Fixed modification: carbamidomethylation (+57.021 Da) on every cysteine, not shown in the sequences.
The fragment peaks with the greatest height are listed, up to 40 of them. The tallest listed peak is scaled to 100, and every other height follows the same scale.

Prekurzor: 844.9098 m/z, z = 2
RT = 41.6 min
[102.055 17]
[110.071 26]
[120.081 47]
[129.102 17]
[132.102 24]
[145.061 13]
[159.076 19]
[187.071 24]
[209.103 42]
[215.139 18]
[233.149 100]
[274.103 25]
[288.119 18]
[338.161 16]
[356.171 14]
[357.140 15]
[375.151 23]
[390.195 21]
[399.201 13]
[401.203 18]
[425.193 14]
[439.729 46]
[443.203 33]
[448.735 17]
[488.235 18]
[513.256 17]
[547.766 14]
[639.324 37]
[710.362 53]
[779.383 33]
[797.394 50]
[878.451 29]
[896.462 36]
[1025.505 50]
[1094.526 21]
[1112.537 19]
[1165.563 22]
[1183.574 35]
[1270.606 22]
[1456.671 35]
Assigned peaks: 132.102 -> y1 +L, 233.149 -> y2 +T, 209.103 -> b2 +HA, 356.171 -> b3 +F, 443.203 -> b4 +S, 639.324 -> b6 +PV, 710.362 -> b7 +A, 797.394 -> b8 +S, 399.201 -> b8(2+), 896.462 -> b9 +V, 448.735 -> b9(2+), 1025.505 -> b10 +E, 513.256 -> b10(2+), 1112.537 -> b11 +S, 1183.574 -> b12 +A, 1270.606 -> b13 +S, 1456.671 -> b15 +GE, 215.139 -> y2-18, 401.203 -> y4-18, 488.235 -> y5-18, 338.161 -> b3-18, 425.193 -> b4-18, 779.383 -> b8-18, 390.195 -> b8-18(2+), 878.451 -> b9-18, 439.729 -> b9-18(2+), 1094.526 -> b11-18, 547.766 -> b11-18(2+), 1165.563 -> b12-18, 145.061 -> internal SG, 159.076 -> internal AS, 187.071 -> internal GE, 274.103 -> internal SGE, 288.119 -> internal ESA, 375.151 -> internal ESAS, 102.055 -> imm. E, 110.071 -> imm. H, 120.081 -> imm. F
ID: HAFSPVASVESASGETL (prob. 0.99)
Mods: none | Elemental formula: C73H113N19O27 | Calculated monoisotopic mass: 1687.8053 Da | Share of listed intensity explained: 97% | Protein: Alpha-2-HS-glycoprotein (Ahsg, P29699) | Residues: 302-318 | Protein's organism: Mus musculus

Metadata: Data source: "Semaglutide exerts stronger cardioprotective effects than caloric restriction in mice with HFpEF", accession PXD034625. Organism: Mus musculus. Sample details: material: blood plasma. The protease used was trypsin. Fragmentation = HCD.